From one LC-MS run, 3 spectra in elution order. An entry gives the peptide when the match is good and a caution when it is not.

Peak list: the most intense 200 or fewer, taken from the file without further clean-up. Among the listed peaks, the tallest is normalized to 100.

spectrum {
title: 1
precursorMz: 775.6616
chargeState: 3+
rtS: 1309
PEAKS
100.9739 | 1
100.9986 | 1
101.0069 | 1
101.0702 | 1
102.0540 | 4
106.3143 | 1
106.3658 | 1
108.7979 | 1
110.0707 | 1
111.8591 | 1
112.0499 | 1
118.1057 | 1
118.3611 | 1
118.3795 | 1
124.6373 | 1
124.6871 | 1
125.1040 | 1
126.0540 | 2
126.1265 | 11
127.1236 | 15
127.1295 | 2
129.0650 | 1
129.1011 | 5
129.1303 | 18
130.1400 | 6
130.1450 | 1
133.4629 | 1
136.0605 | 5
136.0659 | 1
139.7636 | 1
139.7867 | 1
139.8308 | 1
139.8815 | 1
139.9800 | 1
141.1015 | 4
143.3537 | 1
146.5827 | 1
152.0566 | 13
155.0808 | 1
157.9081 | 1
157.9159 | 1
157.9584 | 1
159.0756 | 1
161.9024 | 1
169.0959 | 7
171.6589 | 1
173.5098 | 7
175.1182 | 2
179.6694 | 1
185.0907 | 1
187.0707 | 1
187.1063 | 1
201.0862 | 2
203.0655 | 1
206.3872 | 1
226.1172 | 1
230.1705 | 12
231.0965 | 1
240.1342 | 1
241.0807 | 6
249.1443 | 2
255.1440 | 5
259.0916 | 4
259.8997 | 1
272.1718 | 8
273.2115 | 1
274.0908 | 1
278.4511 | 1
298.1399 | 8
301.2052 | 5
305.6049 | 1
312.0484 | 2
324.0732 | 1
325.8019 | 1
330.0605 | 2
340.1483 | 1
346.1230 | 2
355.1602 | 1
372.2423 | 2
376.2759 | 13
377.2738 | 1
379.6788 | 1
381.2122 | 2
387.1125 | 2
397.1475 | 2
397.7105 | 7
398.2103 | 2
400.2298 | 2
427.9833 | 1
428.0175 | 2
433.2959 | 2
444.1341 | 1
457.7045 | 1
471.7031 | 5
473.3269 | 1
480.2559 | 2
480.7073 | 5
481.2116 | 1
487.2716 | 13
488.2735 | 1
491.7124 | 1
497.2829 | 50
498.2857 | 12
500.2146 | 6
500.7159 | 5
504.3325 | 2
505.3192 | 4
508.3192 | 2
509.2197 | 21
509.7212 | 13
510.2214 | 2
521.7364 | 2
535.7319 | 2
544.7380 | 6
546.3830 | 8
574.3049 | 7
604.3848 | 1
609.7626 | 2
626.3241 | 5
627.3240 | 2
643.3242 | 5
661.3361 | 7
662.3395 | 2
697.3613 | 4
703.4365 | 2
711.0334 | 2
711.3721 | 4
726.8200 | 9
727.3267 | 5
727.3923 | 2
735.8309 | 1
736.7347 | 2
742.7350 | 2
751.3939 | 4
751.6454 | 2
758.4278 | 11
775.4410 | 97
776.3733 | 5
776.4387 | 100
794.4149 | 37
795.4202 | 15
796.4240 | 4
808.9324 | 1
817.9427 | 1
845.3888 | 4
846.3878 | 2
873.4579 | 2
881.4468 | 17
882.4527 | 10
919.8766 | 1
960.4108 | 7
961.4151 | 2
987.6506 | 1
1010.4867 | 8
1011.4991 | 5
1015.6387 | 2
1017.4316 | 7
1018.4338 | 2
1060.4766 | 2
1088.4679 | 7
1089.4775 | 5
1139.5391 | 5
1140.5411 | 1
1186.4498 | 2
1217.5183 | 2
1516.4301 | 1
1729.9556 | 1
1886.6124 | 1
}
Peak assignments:
101.0702: int(GA-CO)
102.0540: imm E
126.1265: tag reporter
127.1236: tag reporter
127.1295: tag reporter
129.0650: int(GA)
129.1303: tag reporter
130.1400: tag reporter
130.1450: tag reporter
141.1015: int(PA-CO)
155.0808: int(PG)
159.0756: int(AD-CO)
169.0959: int(PA)
175.1182: y1
185.0907: int(SP)
187.0707: int(AD)
201.0862: int(AE)
203.0655: int(DS)
226.1172: int(PGA)
230.1705: tag ion
231.0965: int(EE-CO)
241.0807: int(EE-H2O)
249.1443: y5(2+)
255.1440: y2-NH3
259.0916: int(EE)
272.1718: y2
273.2115: a1
298.1399: int(PAE)
301.2052: b1
346.1230: int(EES)
355.1602: int(AEPG)
372.2423: b2
397.7105: y8(2+)
398.2103: y8(2+) M+1
400.2298: y4
480.2559: y5-NH3
487.2716: b3
488.2735: b3 M+1
497.2829: y5
498.2857: y5 M+1
574.3049: b4
626.3241: y6
627.3240: y6 M+1
643.3242: b5-H2O
661.3361: b5
662.3395: b5 M+1
697.3613: y7
794.4149: y8
795.4202: y8 M+1
796.4240: y8 M+2
845.3888: b7-H3PO4
846.3878: b7-H3PO4 M+1
881.4468: y9
882.4527: y9 M+1
960.4108: b8-H3PO4
961.4151: b8-H3PO4 M+1
1010.4867: y10
1017.4316: b9-H3PO4
1018.4338: b9-H3PO4 M+1
1088.4679: b10-H3PO4
1089.4775: b10-H3PO4 M+1
1139.5391: y11
1140.5411: y11 M+1
1186.4498: b10
1217.5183: b11-H3PO4
Leading candidate: (+229.16)-AADSSDS(+79.97)DGAEESPAEPGAPR, likely; else (+229.16)-AADSS(+79.97)DSDGAEESPAEPGAPR, unlikely
Same sequence; the site is what is uncertain.

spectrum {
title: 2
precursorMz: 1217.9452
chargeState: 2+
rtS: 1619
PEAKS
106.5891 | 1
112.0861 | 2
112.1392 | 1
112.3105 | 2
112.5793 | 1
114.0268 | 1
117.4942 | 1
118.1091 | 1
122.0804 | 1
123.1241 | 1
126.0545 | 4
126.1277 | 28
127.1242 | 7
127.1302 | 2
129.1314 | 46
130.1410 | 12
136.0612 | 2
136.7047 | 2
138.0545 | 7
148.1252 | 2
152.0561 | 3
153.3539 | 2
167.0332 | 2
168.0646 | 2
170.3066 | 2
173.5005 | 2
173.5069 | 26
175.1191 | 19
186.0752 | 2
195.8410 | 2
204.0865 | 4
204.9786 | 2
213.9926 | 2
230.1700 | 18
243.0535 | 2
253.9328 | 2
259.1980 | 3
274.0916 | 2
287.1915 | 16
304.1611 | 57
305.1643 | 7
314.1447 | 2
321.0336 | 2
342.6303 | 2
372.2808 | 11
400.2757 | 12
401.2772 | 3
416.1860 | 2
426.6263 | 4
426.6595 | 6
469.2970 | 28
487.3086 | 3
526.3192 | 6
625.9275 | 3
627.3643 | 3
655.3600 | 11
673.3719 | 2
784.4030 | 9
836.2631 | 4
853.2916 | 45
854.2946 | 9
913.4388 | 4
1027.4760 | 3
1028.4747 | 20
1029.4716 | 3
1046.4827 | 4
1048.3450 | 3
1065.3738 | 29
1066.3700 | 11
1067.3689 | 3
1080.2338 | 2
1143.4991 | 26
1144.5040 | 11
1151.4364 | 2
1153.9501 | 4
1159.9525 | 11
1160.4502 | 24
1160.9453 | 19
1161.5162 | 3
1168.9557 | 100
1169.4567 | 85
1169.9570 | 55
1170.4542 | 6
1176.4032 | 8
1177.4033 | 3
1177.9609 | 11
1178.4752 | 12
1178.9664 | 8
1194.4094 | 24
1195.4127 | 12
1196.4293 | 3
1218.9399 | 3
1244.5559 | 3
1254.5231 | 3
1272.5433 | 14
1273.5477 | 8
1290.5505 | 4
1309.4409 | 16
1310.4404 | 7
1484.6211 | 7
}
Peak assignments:
112.0861: imm R-NH3
126.1277: tag reporter
127.1242: tag reporter
127.1302: tag reporter
129.1314: tag reporter
130.1410: tag reporter
175.1191: y1
230.1700: tag ion
259.1980: a1
287.1915: b1
304.1611: y2
305.1643: y2 M+1
372.2808: a2
400.2757: b2
401.2772: b2 M+1
469.2970: b3-H3PO4
526.3192: b4-H3PO4
655.3600: b5-H3PO4
784.4030: b6-H3PO4
836.2631: y6-NH3
853.2916: y6
854.2946: y6 M+1
913.4388: b7-H3PO4
1028.4747: b8-H3PO4
1029.4716: b8-H3PO4 M+1
1048.3450: y8-NH3
1065.3738: y8
1066.3700: y8 M+1
1067.3689: y8 M+2
1143.4991: b9-H3PO4
1144.5040: b9-H3PO4 M+1
1168.9557: p-H3PO4(2+)
1169.4567: p-H3PO4(2+) M+1
1169.9570: p-H3PO4(2+) M+2
1170.4542: p-H3PO4(2+) M+3
1176.4032: y9-H2O
1177.4033: y9-H2O M+1
1194.4094: y9
1195.4127: y9 M+1
1272.5433: b10-H3PO4
1273.5477: b10-H3PO4 M+1
1309.4409: y10
1310.4404: y10 M+1
1484.6211: b12-H3PO4
Leading candidate: (+229.16)-GLS(+79.97)GEEEDDEPDC(+57.02)C(+57.02)NDER, confident

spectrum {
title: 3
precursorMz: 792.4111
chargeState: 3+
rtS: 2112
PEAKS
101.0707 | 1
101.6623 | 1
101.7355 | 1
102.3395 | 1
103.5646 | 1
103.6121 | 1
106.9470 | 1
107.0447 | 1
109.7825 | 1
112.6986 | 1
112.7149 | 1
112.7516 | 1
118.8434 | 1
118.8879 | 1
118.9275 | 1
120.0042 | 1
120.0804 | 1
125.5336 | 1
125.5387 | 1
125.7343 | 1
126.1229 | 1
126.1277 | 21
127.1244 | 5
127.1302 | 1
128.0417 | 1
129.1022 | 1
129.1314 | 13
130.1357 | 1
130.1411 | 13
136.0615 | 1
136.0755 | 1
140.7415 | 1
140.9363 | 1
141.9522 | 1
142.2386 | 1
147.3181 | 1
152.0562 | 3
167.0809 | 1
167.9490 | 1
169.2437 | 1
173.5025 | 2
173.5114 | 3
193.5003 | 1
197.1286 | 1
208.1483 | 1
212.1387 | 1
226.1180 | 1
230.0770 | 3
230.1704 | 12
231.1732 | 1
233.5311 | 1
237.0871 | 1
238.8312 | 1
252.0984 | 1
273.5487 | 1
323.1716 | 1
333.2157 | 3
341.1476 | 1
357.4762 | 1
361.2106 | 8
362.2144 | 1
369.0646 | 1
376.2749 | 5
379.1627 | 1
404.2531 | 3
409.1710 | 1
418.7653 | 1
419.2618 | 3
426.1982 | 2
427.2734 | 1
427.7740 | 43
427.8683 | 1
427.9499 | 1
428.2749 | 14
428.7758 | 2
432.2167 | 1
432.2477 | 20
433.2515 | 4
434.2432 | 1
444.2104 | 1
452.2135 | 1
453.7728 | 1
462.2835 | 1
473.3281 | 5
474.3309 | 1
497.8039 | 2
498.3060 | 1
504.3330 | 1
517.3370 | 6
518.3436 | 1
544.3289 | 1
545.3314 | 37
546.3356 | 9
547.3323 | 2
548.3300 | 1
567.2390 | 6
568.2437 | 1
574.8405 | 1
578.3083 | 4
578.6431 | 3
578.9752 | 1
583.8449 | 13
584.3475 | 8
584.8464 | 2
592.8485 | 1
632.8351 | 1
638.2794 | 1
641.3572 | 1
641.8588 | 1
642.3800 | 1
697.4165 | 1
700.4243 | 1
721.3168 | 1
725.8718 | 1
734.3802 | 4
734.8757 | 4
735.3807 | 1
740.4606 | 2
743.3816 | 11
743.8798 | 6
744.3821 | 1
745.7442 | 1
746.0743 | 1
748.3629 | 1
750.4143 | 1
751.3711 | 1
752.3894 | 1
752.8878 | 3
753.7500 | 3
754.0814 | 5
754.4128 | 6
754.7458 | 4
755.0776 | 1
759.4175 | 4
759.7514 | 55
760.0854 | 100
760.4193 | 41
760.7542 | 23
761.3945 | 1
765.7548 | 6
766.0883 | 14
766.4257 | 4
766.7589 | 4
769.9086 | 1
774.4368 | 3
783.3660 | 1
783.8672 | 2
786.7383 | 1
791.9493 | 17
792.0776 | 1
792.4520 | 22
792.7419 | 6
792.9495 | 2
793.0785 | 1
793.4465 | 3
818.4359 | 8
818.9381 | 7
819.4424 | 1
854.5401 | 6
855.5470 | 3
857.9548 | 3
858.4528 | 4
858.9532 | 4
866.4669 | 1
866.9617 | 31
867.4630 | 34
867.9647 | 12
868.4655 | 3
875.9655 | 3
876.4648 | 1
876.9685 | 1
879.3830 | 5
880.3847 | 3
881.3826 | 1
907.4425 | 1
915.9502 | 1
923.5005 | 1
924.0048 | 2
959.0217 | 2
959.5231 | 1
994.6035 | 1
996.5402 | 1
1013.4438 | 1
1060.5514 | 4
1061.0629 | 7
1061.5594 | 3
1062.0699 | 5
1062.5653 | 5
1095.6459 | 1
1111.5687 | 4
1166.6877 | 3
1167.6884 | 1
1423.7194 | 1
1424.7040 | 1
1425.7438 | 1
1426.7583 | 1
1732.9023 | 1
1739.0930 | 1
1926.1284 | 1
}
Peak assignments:
101.0707: imm Q
126.1229: tag reporter
126.1277: tag reporter
127.1244: tag reporter
127.1302: tag reporter
129.1314: tag reporter
130.1357: tag reporter
130.1411: tag reporter
226.1180: int(PQ)
230.1704: tag ion
231.1732: tag ion M+1
323.1716: int(PPQ)
333.2157: a1
361.2106: b1
362.2144: b1 M+1
376.2749: y1
404.2531: a2
419.2618: y5-NH3(2+)
427.7740: y5(2+)
428.2749: y5(2+) M+1
428.7758: y5(2+) M+2
432.2477: b2
433.2515: b2 M+1
452.2135: int(PPQE)
462.2835: y6-H3PO4(2+)
497.8039: y7-H3PO4(2+)
498.3060: y7-H3PO4(2+) M+1
504.3330: y2
517.3370: a3
518.3436: a3 M+1
545.3314: b3
546.3356: b3 M+1
567.2390: int(PPQED)
568.2437: int(PPQED) M+1
583.8449: y9-H3PO4(2+)
584.3475: y9-H3PO4(2+) M+1
584.8464: y9-H3PO4(2+) M+2
632.8351: y9(2+)
638.2794: int(PPQEDA)
641.3572: y10-H3PO4(2+)
641.8588: y10-H3PO4(2+) M+1
642.3800: b4
740.4606: y4-NH3
759.7514: p-H3PO4(3+)
760.0854: p-H3PO4(3+) M+1
760.4193: p-H3PO4(3+) M+2
760.7542: p-H3PO4(3+) M+3
769.9086: y12-H3PO4(2+)
786.7383: p-NH3(3+)
818.4359: y13-H3PO4(2+)
818.9381: y13-H3PO4(2+) M+1
819.4424: y13-H3PO4(2+) M+2
854.5401: y5
855.5470: y5 M+1
866.9617: y14-H3PO4(2+)
867.4630: y14-H3PO4(2+) M+1
867.9647: y14-H3PO4(2+) M+2
868.4655: y14-H3PO4(2+) M+3
907.4425: y14-NH3(2+)
915.9502: y14(2+)
923.5005: y15-H3PO4(2+)
959.0217: y16-H3PO4(2+)
959.5231: y16-H3PO4(2+) M+1
994.6035: y7-H3PO4
996.5402: b7
1095.6459: y8-H3PO4
1111.5687: b8
1166.6877: y9-H3PO4
1167.6884: y9-H3PO4 M+1
1423.7194: b12-H3PO4
1732.9023: y14-H3PO4
Leading candidate: (+229.16)-MALPPQEDATAS(+79.97)PPRQK(+229.16), confident

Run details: This sample is of Homo sapiens origin. Phosphoproteomic comparison of non-functioning pituitary neuroendocrine tumours grouped as non-invasive/non-recurrent, invasive and recurrent, aiming to find phosphorylation markers of recurrence after surgery. Tumour lysates were pooled per subgroup, TMT 4-plex labelled, combined, fractionated into 12 fractions and each fraction run in duplicate. SDS lysis of frozen tumour tissue, pooling per subgroup, trypsin digestion, TMT 4-plex labelling, basic pH RP fractionation into 12 fractions, TiO2 phosphopeptide enrichment; nanoLC-MS/MS on Orbitrap Fusion/Velos, HCD, data-dependent. Conditions of this sample: material: pituitary tumour tissue; clinical group: non-functioning pituitary tumour; extract: TiO2 phosphopeptide enrichment; tmt channels: non-invasive/non-recurrent (126), invasive (127, 129), recurrent (130); fraction: bRPLC fraction 6. Proteins were cut into peptides with trypsin. Fragmentation = HCD.